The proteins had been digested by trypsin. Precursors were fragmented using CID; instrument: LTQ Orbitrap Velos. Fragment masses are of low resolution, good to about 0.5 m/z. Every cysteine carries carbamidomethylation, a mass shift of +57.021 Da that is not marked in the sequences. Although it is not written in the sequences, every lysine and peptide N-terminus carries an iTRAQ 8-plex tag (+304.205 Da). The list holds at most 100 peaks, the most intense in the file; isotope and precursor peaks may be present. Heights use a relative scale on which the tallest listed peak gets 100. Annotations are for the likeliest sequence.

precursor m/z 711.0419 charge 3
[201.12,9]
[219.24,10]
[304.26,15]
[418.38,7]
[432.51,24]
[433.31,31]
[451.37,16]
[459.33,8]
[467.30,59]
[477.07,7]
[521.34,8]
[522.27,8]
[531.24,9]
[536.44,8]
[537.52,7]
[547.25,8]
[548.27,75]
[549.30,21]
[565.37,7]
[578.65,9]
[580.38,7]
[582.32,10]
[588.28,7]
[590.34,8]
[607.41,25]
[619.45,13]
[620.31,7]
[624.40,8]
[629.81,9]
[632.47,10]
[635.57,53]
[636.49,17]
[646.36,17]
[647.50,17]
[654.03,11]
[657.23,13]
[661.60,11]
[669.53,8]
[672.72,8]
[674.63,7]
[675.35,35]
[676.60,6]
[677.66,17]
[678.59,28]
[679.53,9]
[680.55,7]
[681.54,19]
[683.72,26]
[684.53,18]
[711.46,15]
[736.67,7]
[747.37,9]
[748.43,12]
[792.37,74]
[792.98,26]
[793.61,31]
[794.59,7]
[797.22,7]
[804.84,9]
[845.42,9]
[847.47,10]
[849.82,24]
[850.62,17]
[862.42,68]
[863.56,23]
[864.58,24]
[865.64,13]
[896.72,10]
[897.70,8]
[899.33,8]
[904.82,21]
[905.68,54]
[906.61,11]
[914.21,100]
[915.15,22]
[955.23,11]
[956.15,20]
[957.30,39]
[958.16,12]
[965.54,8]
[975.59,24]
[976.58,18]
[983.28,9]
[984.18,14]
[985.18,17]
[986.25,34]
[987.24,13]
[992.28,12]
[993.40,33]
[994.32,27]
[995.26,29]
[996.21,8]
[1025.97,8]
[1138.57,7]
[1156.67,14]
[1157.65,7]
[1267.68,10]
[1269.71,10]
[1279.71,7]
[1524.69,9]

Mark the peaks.
304.26: y2²⁺, 433.31: b1, 531.24: b2-NH3, 548.27: b2, 549.30: b2 iso1, 590.34: y2-NH3, 607.41: y2, 619.45: b3, 620.31: b3 iso1, 635.57: y8²⁺, 747.37: b4, 792.37: y11²⁺, 845.42: b5-NH3, 847.47: y5-NH3, 849.82: y12²⁺, 862.42: b5, 863.56: b5 iso1, 864.58: y5, 865.64: y5 iso1, 975.59: b6 or y6-H2O, 993.40: y6, 1138.57: b7, 1156.67: y7, 1157.65: y7 iso1, 1267.68: b8, 1269.71: y8, 1524.69: b11

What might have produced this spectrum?
QDAQDLYEAGEKR 99%

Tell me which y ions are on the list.
y2, y5, y6, y7, y8, y11 and y12.

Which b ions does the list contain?
b1, b2, b3, b4, b5, b7, b8 and b11.